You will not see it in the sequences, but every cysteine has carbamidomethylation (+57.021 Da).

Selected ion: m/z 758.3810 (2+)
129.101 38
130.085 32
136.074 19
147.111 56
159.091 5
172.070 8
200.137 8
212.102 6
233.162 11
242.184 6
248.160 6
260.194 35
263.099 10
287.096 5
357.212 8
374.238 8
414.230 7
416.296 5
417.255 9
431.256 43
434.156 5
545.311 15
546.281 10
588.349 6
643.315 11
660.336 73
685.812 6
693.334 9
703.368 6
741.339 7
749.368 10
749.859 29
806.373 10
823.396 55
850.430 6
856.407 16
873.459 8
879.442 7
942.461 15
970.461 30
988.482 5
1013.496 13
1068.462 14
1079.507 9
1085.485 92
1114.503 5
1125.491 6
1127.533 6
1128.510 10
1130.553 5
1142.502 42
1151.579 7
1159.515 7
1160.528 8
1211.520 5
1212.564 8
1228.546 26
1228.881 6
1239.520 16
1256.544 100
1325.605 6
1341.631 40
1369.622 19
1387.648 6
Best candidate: RFLQDYFDGNLK
Estimated confidence: secure
Formula: C70H102N18O20
Precursor error: -2.9 ppm
Cleavages seen: 10 of 11
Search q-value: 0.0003
Precursor neutral mass: 1514.747 Da
Order taken from the database: R1-F2
Peak assignments:
129.101 38 y1-H2O
130.085 32 y1-NH3
136.074 19 imm(Y)
147.111 56 y1
159.091 5 none
172.070 8 GN internal
200.137 8 none
212.102 6 none
233.162 11 none
242.184 6 y2-H2O
248.160 6 none
260.194 35 y2
263.099 10 FD internal
287.096 5 DGN internal
357.212 8 y3-NH3
374.238 8 y3
414.230 7 y4-NH3
416.296 5 none
417.255 9 b3
431.256 43 y4
434.156 5 none
545.311 15 b4
546.281 10 y5
588.349 6 none
643.315 11 b5-NH3
660.336 73 b5
685.812 6 none
693.334 9 none
703.368 6 none
741.339 7 none
749.368 10 precursor-H2O^2
749.859 29 precursor-NH3^2
806.373 10 b6-NH3
823.396 55 b6
850.430 6 none
856.407 16 y7
873.459 8 none
879.442 7 none
942.461 15 none
970.461 30 b7
988.482 5 none
1013.496 13 none
1068.462 14 b8-NH3
1079.507 9 none
1085.485 92 b8
1114.503 5 none
1125.491 6 b9-NH3
1127.533 6 none
1128.510 10 none
1130.553 5 none
1142.502 42 b9
1151.579 7 none
1159.515 7 none
1160.528 8 none
1211.520 5 none
1212.564 8 y10
1228.546 26 none
1228.881 6 none
1239.520 16 b10-NH3
1256.544 100 b10
1325.605 6 none
1341.631 40 y11-H2O
1369.622 19 b11
1387.648 6 none

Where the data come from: Organism(s): Homo sapiens. The sample: material: retinal pigment epithelium, organelle-enriched fraction; clinical group: no AMD (Minnesota Grading System stage 1). Cleavage enzyme: trypsin. The experiment used Orbitrap Fusion Lumos as its mass spectrometer.